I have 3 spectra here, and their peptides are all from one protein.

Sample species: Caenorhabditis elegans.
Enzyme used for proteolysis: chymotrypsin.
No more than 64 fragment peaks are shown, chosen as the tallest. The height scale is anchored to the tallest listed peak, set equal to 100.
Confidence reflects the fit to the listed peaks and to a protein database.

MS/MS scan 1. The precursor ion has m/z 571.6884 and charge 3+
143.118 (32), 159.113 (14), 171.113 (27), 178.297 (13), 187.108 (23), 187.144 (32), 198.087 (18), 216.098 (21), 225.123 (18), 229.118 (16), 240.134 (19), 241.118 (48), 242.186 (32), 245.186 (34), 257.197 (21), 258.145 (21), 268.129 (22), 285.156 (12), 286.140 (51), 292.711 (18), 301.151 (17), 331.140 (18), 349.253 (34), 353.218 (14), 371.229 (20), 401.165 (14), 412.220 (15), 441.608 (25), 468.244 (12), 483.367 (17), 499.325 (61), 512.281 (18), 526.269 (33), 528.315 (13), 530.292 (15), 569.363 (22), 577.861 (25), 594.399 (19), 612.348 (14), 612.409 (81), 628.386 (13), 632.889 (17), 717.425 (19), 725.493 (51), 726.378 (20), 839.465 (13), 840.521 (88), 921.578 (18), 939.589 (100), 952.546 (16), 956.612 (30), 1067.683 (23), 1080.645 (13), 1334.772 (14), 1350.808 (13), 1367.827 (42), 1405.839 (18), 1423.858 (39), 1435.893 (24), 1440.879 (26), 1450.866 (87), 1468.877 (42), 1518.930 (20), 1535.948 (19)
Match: [Acetyl]-SLKKIIDVKSVNTLL - 90% / [Acetyl]-SKLKIIDVKSVNTLL - 5%
The order of two neighbouring residues is in doubt.
Peak assignments (first sequence): 159.113 = internal SV-CO | 187.108 = internal SV | 198.087 = internal NT-H2O | 216.098 = internal NT | 225.123 = b(2)-H2O | 229.118 = internal ID | 242.186 = internal LK | 245.186 = y(2) | 257.197 = internal KK | 301.151 = internal SVN | 353.218 = b(3)-H2O | 371.229 = b(3) | 483.367 = internal LKKI | 499.325 = b(4) | 577.861 = b(10)++ | 594.399 = b(5)-H2O | 612.409 = b(5) | 725.493 = b(6) | 840.521 = b(7) | 921.578 = b(8)-H2O | 939.589 = b(8) | 1067.683 = b(9) | 1350.808 = b(12)-NH3 | 1367.827 = b(12) | 1440.879 = a(13) | 1450.866 = b(13)-H2O | 1468.877 = b(13)

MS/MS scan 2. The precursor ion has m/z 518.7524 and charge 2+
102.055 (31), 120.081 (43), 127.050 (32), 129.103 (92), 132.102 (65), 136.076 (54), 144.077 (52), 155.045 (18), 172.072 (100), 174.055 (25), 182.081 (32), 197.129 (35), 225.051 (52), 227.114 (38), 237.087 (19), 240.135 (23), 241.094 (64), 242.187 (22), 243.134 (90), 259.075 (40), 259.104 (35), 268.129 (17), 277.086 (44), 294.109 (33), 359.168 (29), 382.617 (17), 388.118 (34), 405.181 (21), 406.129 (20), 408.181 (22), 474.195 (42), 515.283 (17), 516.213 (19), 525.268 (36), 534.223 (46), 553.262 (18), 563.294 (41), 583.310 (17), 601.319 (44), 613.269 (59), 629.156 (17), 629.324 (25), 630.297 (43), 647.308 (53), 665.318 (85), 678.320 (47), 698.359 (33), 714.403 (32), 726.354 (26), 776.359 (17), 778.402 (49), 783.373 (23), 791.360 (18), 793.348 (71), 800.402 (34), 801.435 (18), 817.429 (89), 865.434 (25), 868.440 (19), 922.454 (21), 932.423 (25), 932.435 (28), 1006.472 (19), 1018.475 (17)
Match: NGSLKEM[Oxidation]EL - 99%
Peak assignments: 102.055 = imm E | 132.102 = y(1) | 144.077 = a(2) | 155.045 = b(2)-NH3 | 172.072 = b(2) | 241.094 = b(3)-H2O | 243.134 = y(2)-H2O | 259.104 = b(3) | 388.118 = internal EM[Oxidation]E-H2O | 405.181 = internal KEM[Oxidation] | 406.129 = internal EM[Oxidation]E | 408.181 = y(3) | 534.223 = internal KEM[Oxidation]E | 601.319 = y(5)-CH4SO | 629.324 = b(6) | 647.308 = y(5)-H2O | 665.318 = y(5) | 714.403 = y(6)-CH4SO | 776.359 = b(7) | 778.402 = y(6) | 801.435 = y(7)-CH4SO | 865.434 = y(7) | 922.454 = y(8)

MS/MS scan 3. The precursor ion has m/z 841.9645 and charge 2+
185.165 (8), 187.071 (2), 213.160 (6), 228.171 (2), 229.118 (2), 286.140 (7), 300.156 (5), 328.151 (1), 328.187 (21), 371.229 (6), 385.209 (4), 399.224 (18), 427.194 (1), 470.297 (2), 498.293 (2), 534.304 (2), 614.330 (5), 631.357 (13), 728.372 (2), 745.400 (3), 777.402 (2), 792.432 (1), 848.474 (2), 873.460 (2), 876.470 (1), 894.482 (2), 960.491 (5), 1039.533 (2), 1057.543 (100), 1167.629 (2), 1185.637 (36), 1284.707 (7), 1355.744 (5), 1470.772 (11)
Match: VIDAVKPSQNPPRVY - 99%
Peak assignments: 185.165 = a(2) | 187.071 = internal DA | 213.160 = b(2) | 228.171 = internal VK | 229.118 = internal ID | 286.140 = internal DAV | 300.156 = internal IDA | 328.187 = b(3) | 371.229 = a(4) | 399.224 = b(4) | 427.194 = internal PSQN | 470.297 = a(5) | 498.293 = b(5) | 534.304 = y(4) | 614.330 = y(5)-NH3 | 631.357 = y(5) | 728.372 = y(6)-NH3 | 745.400 = y(6) | 792.432 = y(14)++ | 873.460 = y(7) | 960.491 = y(8) | 1039.533 = y(9)-H2O | 1057.543 = y(9) | 1167.629 = y(10)-H2O | 1185.637 = y(10) | 1284.707 = y(11) | 1355.744 = y(12) | 1470.772 = y(13)

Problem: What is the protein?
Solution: Putative thiosulfate sulfurtransferase mpst-1 (mpst-1, O17730).

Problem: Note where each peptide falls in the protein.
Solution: SLKKIIDVKSVNTLL (2-16), VIDAVKPSQNPPRVY (290-304), NGSLKEMEL (305-313).

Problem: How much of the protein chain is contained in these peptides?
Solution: They cover 12% of the protein, 39 of its 328 residues.